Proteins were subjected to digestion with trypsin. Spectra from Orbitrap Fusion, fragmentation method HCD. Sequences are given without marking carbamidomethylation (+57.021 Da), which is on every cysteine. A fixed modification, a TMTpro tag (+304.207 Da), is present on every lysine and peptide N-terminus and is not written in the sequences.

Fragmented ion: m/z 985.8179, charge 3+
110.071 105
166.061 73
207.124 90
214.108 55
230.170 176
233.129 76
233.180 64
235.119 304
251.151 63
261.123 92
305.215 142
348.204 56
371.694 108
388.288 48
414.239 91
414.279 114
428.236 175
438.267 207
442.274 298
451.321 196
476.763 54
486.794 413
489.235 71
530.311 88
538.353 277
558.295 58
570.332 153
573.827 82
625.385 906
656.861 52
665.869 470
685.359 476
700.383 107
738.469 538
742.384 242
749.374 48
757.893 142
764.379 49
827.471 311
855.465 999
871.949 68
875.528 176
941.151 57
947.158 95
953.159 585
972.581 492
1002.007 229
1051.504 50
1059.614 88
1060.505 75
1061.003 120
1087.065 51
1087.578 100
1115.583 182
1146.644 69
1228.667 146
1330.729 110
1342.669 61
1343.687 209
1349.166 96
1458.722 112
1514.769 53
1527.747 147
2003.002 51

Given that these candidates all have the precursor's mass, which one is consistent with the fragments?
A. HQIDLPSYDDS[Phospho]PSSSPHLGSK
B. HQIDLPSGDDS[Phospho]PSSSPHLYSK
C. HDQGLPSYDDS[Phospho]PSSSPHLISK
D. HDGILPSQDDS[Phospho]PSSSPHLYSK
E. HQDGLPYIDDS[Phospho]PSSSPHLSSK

Option E. Matching b and y ions: 4 for A, 4 for B, 9 for C, 3 for D and 28 for E.

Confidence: almost certain
Fragment assignments:
ion	m/z
y1 +K	451.321
y2 +S	538.353
y3 +S	625.385
y4 +L	738.469
y5 +H	875.528
y5(2+)	438.267
y6 +P	972.581
y6(2+)	486.794
y7 +S	1059.614
y7(2+)	530.311
y8 +S	1146.644
y8(2+)	573.827
y10 +PS	1330.729
y10(2+)	665.869
y11(2+) +S[Phospho]	749.374
b1 +H	442.274
b2 +Q	570.332
b3 +D	685.359
b4 +G	742.384
b4(2+)	371.694
b5 +L	855.465
b5(2+)	428.236
b6(2+) +P	476.763
b7 +Y	1115.583
b7(2+)	558.295
b8 +I	1228.667
b9 +D	1343.687
b10 +D	1458.722
y10-H2O(2+)	656.861
y11-H3PO4(2+)	700.383
y12-H3PO4	1514.769
y12-H3PO4(2+)	757.893
y14-H3PO4(2+)	871.949
y16-H3PO4	2003.002
y16-H3PO4(2+)	1002.007
y18-H3PO4(2+)	1087.065
b11-H3PO4	1527.747
b11-H3PO4(2+)	764.379
b17-H3PO4(2+)	1060.505
a1	414.279
a5	827.471
parent-H3PO4(3+)	953.159
int. PH-CO	207.124
int. PY-CO	233.129
int. PH	235.119
int. HL	251.151
int. PY	261.123
int. PHL	348.204
int. PYID	489.235
Imm-H	110.071
whole tag	305.215
b17-H3PO4(2+) iso1	1061.003